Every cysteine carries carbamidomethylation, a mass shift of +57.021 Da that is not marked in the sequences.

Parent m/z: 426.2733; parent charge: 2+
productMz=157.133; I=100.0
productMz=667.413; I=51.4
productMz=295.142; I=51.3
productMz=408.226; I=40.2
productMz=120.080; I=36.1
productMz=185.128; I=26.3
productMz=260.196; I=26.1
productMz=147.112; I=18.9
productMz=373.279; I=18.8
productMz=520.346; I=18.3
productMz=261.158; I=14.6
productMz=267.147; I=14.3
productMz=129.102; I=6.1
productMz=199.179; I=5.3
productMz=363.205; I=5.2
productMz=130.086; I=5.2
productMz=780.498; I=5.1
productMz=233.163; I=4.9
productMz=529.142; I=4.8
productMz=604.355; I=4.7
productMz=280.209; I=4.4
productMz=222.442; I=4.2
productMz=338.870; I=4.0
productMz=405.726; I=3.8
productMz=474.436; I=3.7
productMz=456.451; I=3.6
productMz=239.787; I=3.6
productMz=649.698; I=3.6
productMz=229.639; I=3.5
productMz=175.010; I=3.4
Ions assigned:
ion	m/z
y1 +K	147.112
y2 +I	260.196
y3 +L	373.279
y4 +F	520.346
y5 +F	667.413
y6 +L	780.498
b2 +AL	185.128
y1-H2O	129.102
y1-NH3	130.086
a2	157.133
int LF-CO	233.163
int LF	261.158
int FF-CO	267.147
int FF	295.142
int LFF	408.226
immonium F	120.080
ID: ALFFLIK
Probability: 99%
Runners-up: none found
Molecular formula: C45H70N8O8
Precursor error: +0.5 ppm
Protein match: Uncharacterized protein LOC116300735 (LOC116300735, A0A6P8IFK0)
Position in protein: 203-209
Measured neutral mass: 850.532 Da

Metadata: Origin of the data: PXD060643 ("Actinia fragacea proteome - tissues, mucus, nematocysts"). The sample material stems from Actinia fragacea. Sample conditions: extract: SDT buffer protein extract, trypsin digest. Proteolytic enzyme: trypsin. Analysis was carried out on Q Exactive HF.